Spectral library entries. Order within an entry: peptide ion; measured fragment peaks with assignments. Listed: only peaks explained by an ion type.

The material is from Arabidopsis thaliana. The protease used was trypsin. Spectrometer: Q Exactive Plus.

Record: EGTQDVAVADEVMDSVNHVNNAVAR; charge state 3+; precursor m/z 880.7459
230.11=19% <internal TQ>;244.09=19% <internal QD>;246.16=20% <y2>;269.12=22% <internal GTQ-H2O>;270.11=22% <b3-H2O>;286.14=23% <internal DVA>;287.13=23% <internal GTQ>;398.17=29% <b4-H2O>
513.19=94% <b5-H2O>;531.20=25% <b5>;612.26=30% <b6-H2O>;644.35=45% <y6>;683.30=26% <b7-H2O>;743.41=32% <y7>;885.41=34% <y16++>;920.93=94% <y17++>
970.47=56% <y18++>;994.52=62% <y9>;1005.99=100% <y19++>;1055.52=30% <y20++>;1180.62=41% <y11>;1295.64=35% <y12>;1426.69=53% <y13>
Confidence in the match: 99%

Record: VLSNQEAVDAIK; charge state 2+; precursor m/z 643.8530
101.07=12% <imm(Q)>;129.10=21% <y1-H2O>;130.09=9% <y1-NH3>;147.11=27% <y1>;185.16=100% <a2>;201.12=8% <internal LS>;202.08=13% <internal SN>;213.16=43% <b2>
331.23=12% <y3>;446.26=21% <y4>;545.33=13% <y5>;616.36=24% <y6>;745.41=23% <y7>;856.44=11% <y8-NH3>;873.46=12% <y8>;987.50=14% <y9>
1057.51=9% <y10-NH3>;1074.54=72% <y10>
Confidence in the match: 99%

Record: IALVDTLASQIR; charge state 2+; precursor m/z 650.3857
101.07=7% <imm(Q)>;157.13=21% <a2>;159.08=6% <internal AS>;175.12=16% <y1>;185.13=67% <b2>;185.16=19% <internal LV-CO>;213.16=8% <internal LV>;215.14=6% <internal TL>
298.21=35% <b3>;574.33=13% <y5>;687.42=18% <y6>;788.46=19% <y7>;886.46=7% <y8-NH3>;903.49=100% <y8>;1002.56=34% <y9>;1115.64=13% <y10>
Confidence in the match: 99%

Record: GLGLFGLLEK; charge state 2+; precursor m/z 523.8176
84.04=4% <imm(E-H2O)>;84.08=6% <imm(K-NH3)>;86.10=100% <imm(L/I)>;102.06=4% <imm(E)>;120.08=15% <imm(F)>;129.10=8% <y1-H2O>;130.09=6% <y1-NH3>;143.12=96% <a2>
147.11=14% <y1>;171.11=29% <b2>;228.13=26% <b3>;243.13=3% <internal LE>;258.14=5% <y2-H2O>;276.16=8% <y2>;318.18=9% <internal GLF>;375.20=5% <internal GLFG>
389.24=9% <y3>;460.29=6% <a5>;488.29=5% <b5>;502.32=4% <y4>;514.81=6% <prec-H2O++>;559.34=15% <y5>;706.41=34% <y6>;819.49=4% <y7>
876.52=32% <y8>
Confidence in the match: 99%